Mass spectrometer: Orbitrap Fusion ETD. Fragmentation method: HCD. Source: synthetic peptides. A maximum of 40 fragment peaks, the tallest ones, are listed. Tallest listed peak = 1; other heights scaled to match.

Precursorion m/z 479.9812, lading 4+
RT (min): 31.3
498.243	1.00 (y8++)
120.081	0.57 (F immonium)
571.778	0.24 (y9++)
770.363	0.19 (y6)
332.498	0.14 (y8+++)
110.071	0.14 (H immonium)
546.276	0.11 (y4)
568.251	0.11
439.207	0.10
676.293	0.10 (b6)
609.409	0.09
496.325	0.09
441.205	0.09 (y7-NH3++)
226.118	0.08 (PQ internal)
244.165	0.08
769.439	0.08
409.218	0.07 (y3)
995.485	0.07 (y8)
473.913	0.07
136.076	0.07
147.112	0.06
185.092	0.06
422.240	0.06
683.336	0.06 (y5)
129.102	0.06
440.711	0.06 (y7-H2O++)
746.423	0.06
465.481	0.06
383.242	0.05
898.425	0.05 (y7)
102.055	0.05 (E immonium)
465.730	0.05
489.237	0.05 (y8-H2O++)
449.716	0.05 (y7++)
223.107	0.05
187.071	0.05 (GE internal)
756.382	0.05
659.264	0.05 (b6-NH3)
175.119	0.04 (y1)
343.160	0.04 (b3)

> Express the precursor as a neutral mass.
1915.896 Da, calculated as (m/z − 1.00728) × 4.

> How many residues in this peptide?
16 residues long.

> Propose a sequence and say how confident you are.
VNEFGEVFPQSHHFSR
How sure: confident
Also possible: nothing close

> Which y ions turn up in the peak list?
y1, y3, y4, y5, y6, y7, y8 and y9.

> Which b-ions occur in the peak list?
b3 and b6.

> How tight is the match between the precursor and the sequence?
The theoretical value, m/z 479.9814, yields a relative error of -0.4 ppm.